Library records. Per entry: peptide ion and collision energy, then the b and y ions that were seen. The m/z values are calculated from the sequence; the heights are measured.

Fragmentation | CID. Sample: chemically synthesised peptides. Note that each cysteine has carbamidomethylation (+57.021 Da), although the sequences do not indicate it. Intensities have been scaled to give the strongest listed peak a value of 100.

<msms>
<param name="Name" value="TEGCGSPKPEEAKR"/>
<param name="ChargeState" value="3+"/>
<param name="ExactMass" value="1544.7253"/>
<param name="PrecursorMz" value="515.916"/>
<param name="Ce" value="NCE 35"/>
<x>152.111 175.119 187.629 231.098 252.150 288.119 303.214 316.672 365.198 374.251 409.179 429.246 448.150 457.705 477.772 503.294 505.171 521.288 522.227 592.203 622.267 629.814 632.336 686.314 689.256 722.846 729.389 817.351 857.484 914.404 954.537 1041.569 1043.446 1098.590 1172.489 1243.526</x>
<I>1 9 4 100 3 12 1 1 47 8 2 7 17 1 54 17 8 9 8 6 3 70 5 6 1 62 36 6 1 1 5 1 1 1 1 1</I>
<label>"y2(2+)" "y1" "y3(2+)" "b2" "y4(2+)" "b3" "y2" "y5(2+)" "y6(2+)" "y3" "b8(2+)" "y7(2+)" "b4" "b9(2+)" "y8(2+)" "y4" "b5" "y9(2+)" "b10(2+)" "b6" "b12(2+)" "y11(2+)" "y5" "b13(2+)" "b7" "y13(2+)" "y6" "b8" "y7" "b9" "y8" "y9" "b10" "y10" "b11" "b12"</label>
</msms>

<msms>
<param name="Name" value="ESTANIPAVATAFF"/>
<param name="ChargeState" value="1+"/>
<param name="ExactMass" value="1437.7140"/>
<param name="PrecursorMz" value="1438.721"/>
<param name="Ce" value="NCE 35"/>
<x>485.239 503.210 616.294 713.346 726.382 784.384 823.435 883.452 936.519 954.489 1050.562 1055.537 1121.599 1126.574 1222.647 1273.642</x>
<I>3 1 3 1 1 4 100 24 15 19 3 14 2 67 2 80</I>
<label>"y4" "b5" "b6" "b7" "y7" "b8" "y8" "b9" "y9" "b10" "y10" "b11" "y11" "b12" "y12" "b13"</label>
</msms>

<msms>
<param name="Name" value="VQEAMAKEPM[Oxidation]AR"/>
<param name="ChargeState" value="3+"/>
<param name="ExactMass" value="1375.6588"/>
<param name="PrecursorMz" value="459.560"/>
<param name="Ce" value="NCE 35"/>
<x>175.119 197.099 228.134 245.626 246.156 310.147 357.177 374.195 379.697 393.191 409.713 428.214 444.218 475.233 490.244 492.745 510.752 559.254 566.262 575.273 601.781 619.287 639.302 747.382 758.387 818.419 887.429 949.459 1020.497</x>
<I>1 1 11 2 2 1 4 2 1 1 4 2 3 6 5 1 11 1 6 100 1 3 16 1 1 1 1 1 1</I>
<label>"y1" "y3(2+)" "b2" "y4(2+)" "y2" "y5(2+)" "b3" "y6(2+)" "b7(2+)" "y3" "y7(2+)" "b4" "b8(2+)" "y8(2+)" "y4" "b9(2+)" "y9(2+)" "b5" "b10(2+)" "y10(2+)" "b11(2+)" "y5" "y11(2+)" "y6" "b7" "y7" "b8" "y8" "y9"</label>
</msms>

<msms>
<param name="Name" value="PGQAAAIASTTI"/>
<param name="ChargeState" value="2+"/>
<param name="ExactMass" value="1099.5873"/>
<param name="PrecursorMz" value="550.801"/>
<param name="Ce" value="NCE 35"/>
<x>233.150 283.140 334.197 354.177 421.229 425.214 492.266 496.251 605.350 609.336 676.388 680.373 747.425 767.405 818.462 868.452 946.520 969.500 1003.542</x>
<I>6 2 6 3 26 10 87 38 35 100 11 48 5 13 2 5 1 12 1</I>
<label>"y2" "b3" "y3" "b4" "y4" "b5" "y5" "b6" "y6" "b7" "y7" "b8" "y8" "b9" "y9" "b10" "y10" "b11" "y11"</label>
</msms>

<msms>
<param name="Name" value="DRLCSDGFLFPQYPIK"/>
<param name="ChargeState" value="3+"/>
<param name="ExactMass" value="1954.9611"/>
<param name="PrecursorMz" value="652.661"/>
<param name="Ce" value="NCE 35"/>
<x>272.135 357.250 373.216 374.158 385.219 446.750 476.203 503.292 520.313 532.745 545.250 605.337 606.279 632.282 662.850 706.366 718.835 745.424 747.309 786.382 800.367 804.331 842.924 848.893 892.493 920.974 951.399 1005.577 1064.483 1211.551</x>
<I>1 8 14 4 1 21 19 6 4 30 26 20 100 4 5 20 21 63 5 3 18 2 1 15 28 1 8 13 14 5</I>
<label>"b2" "y3" "y6(2+)" "b6(2+)" "b3" "y7(2+)" "b8(2+)" "y8(2+)" "y4" "b9(2+)" "b4" "y10(2+)" "b10(2+)" "b5" "y11(2+)" "y12(2+)" "b12(2+)" "y6" "b6" "y13(2+)" "b13(2+)" "b7" "y14(2+)" "b14(2+)" "y7" "y15(2+)" "b8" "y8" "b9" "b10"</label>
</msms>

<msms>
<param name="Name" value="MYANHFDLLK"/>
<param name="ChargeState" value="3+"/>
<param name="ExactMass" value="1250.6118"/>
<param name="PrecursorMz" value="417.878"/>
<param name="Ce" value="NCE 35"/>
<x>130.602 147.113 187.144 260.197 295.111 309.129 318.192 366.148 373.281 386.721 440.176 443.743 479.261 480.191 488.308 496.718 553.260 560.793 617.250 635.376 764.318 772.435 886.478 992.429</x>
<I>1 2 2 2 9 1 1 1 4 2 1 3 58 6 3 1 2 100 1 3 1 1 1 1</I>
<label>"y2(2+)" "y1" "y3(2+)" "y2" "b2" "b5(2+)" "y5(2+)" "b3" "y3" "y6(2+)" "b7(2+)" "y7(2+)" "y8(2+)" "b4" "y4" "b8(2+)" "b9(2+)" "y9(2+)" "b5" "y5" "b6" "y6" "y7" "b8"</label>
</msms>